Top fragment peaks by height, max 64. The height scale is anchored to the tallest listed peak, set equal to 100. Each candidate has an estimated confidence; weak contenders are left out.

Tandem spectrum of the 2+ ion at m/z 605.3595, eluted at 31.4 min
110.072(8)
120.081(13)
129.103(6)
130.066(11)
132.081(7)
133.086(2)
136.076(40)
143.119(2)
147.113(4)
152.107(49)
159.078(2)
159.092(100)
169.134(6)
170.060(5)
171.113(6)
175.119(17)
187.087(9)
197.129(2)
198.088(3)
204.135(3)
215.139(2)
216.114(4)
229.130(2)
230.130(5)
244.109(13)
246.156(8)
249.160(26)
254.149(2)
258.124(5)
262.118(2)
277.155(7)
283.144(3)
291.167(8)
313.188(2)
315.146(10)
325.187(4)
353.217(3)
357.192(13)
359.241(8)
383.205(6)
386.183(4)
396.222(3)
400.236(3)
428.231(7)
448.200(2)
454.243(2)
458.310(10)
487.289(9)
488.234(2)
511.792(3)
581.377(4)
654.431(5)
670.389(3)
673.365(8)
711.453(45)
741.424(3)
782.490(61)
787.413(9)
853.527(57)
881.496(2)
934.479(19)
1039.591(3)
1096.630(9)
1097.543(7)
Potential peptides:
- LGWAAGK(cr)VLAR, 99%
Chemical formula: C57H92N16O13; Monoisotopic mass: 1208.7030 Da; Precursor mass error: +1.2 ppm; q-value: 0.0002; Protein's organism: Escherichia coli; Measured neutral mass: 1208.704 Da; Stretches of unproven order: none
Annotation:
  143.12 a2
  159.09 imm W
  171.11 b2
  175.12 y1
  216.11 internal GW-CO
  229.13 y2-NH3
  230.13 internal WA-CO
  244.11 internal GW
  246.16 y2
  254.15 internal GK(cr)
  258.12 internal WA
  315.15 internal GWA
  325.19 internal AGK(cr)
  353.22 internal GK(cr)V
  357.19 b3
  359.24 y3
  386.18 internal GWAA
  396.22 internal AAGK(cr)
  400.24 a4
  428.23 b4
  458.31 y4
  511.79 y9-NH3²⁺
  654.43 y5
  711.45 y6
  782.49 y7
  853.53 y8
  1096.63 y10

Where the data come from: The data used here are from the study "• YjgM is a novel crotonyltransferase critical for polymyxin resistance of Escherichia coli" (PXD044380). This one is from Escherichia coli. Sample details: material: whole-cell protein; genotype: wild type; extract: crotonyl-lysine peptide enrichment. Protease used: trypsin. Instrument used: Q Exactive. Fragmentation used: HCD.